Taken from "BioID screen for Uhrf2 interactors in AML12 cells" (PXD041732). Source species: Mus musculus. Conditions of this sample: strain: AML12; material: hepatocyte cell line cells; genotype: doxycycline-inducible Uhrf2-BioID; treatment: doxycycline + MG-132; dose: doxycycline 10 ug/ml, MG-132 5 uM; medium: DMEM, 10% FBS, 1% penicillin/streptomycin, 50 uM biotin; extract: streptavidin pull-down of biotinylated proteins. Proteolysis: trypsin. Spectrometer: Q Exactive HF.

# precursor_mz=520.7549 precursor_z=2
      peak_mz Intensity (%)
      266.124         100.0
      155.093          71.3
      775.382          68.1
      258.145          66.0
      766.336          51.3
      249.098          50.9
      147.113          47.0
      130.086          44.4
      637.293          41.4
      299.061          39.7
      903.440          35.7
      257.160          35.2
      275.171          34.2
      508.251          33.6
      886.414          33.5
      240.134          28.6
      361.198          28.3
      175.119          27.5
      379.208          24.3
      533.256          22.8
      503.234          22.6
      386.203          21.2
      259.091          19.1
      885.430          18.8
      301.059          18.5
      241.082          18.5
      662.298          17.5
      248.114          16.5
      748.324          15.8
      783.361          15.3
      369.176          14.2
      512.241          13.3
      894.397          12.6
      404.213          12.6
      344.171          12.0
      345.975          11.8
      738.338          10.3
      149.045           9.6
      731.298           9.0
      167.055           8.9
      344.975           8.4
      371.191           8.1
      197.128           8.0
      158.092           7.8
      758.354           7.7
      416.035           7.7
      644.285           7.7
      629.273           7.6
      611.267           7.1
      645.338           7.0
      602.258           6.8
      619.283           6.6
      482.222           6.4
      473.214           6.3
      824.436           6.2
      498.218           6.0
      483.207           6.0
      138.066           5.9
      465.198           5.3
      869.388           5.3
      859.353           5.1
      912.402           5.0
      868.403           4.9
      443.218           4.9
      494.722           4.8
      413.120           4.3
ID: HQLEEEQK
Probability: 99%
Calculated mass: 1039.4934 Da
Precursor mass error: +1.7 ppm
Intensity explained: 69%
Cleavages seen: 7 of 7
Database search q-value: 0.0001
Measured neutral mass: 1039.495 Da
Ions assigned: [(130.086, "y1-NH3"), (147.113, "y1"), (241.082, "internal-EE-H2O"), (248.114, "b2-H2O"), (249.098, "b2-NH3"), (257.160, "y2-H2O"), (258.145, "y2-NH3"), (259.091, "internal-EE"), (266.124, "b2"), (275.171, "y2"), (361.198, "b3-H2O"), (371.191, "internal-QLE"), (379.208, "b3"), (386.203, "y3-H2O"), (404.213, "y3"), (443.218, "y7-H2O(2+)"), (508.251, "b4"), (512.241, "precursor-NH3(2+)"), (533.256, "y4"), (619.283, "b5-H2O"), (637.293, "b5"), (644.285, "y5-H2O"), (662.298, "y5"), (738.338, "a6"), (748.324, "b6-H2O"), (758.354, "y6-NH3"), (766.336, "b6"), (775.382, "y6"), (885.430, "y7-H2O"), (886.414, "y7-NH3"), (894.397, "b7"), (903.440, "y7")]